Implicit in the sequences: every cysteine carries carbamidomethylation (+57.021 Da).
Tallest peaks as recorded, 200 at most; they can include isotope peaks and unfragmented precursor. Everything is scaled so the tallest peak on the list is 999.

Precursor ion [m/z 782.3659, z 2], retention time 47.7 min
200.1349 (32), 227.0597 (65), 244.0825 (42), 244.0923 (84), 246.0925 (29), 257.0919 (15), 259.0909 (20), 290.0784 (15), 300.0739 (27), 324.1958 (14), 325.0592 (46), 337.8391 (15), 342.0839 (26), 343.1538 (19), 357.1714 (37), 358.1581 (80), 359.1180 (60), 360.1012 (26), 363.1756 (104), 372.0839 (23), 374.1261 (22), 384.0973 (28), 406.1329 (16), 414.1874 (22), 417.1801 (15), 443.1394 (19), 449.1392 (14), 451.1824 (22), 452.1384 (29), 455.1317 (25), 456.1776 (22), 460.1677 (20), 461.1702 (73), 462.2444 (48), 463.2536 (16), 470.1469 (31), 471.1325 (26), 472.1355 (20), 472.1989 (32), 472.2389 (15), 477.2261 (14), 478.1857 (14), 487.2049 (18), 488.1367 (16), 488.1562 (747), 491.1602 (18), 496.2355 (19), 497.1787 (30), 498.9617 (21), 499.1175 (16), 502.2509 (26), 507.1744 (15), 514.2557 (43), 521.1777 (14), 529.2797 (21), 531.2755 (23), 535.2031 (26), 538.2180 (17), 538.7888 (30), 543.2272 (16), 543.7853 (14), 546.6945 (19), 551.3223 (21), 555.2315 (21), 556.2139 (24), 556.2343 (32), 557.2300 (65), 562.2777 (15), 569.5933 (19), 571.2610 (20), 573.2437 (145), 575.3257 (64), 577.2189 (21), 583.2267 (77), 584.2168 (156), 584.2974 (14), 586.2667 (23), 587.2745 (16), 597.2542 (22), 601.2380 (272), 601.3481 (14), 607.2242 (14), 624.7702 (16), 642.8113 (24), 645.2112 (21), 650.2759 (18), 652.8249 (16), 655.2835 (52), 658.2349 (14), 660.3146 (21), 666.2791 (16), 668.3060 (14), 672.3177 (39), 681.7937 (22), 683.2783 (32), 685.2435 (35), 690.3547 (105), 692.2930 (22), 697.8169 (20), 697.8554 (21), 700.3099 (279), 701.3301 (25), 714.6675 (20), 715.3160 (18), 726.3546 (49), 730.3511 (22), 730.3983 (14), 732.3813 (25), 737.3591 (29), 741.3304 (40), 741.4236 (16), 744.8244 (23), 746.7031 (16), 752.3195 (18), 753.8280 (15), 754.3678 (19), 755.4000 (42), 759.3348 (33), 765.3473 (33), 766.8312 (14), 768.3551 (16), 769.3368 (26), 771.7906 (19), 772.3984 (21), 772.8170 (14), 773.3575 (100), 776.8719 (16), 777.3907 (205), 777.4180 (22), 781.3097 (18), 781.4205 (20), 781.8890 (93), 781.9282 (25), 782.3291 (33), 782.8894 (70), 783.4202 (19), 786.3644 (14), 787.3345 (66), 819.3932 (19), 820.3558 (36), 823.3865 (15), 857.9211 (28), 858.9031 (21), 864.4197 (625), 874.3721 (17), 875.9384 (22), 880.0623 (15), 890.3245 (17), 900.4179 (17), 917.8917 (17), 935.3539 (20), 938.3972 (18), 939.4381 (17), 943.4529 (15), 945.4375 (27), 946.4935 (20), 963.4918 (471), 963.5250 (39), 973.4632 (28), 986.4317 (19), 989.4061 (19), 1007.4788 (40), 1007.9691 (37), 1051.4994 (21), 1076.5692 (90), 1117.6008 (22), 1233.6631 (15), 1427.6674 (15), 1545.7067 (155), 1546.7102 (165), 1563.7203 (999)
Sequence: NEDEIVSSDIVGMR
Estimated probability: 0.99
Elemental formula: C63H106N18O26S
Mass error: -4.7 ppm
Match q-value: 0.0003
Measured neutral mass: 1562.717 Da
Specificity: one end was not made by the enzyme
Residues the ladder does not order: N1-E2, G12-R14
Peak identities: 1563.7203 -> parent | 488.1562 -> b4 | 864.4197 -> y8 | 963.4918 -> y9 | 700.3099 -> b6 | 601.2380 -> b5 | 777.3907 -> y7 | 584.2168 -> b5-NH3 | 573.2437 -> a5 | 690.3547 -> y6 | 363.1756 -> y3 | 773.3575 -> parent-H2O++ | 1076.5692 -> y10 | 244.0923 -> b2 | 358.1581 -> int DEI | 583.2267 -> b5-H2O | 787.3345 -> b7 | 575.3257 -> y5 | 359.1180 -> b3 | 462.2444 -> y4 | 672.3177 -> a6 | 683.2783 -> b6-NH3 | 470.1469 -> b4-H2O | 538.7888 -> y10++ | 342.0839 -> b3-NH3 | 471.1325 -> b4-NH3 | 769.3368 -> b7-H2O | 460.1677 -> a4 | 989.4061 -> b9 | 874.3721 -> b8

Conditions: Digest: trypsin.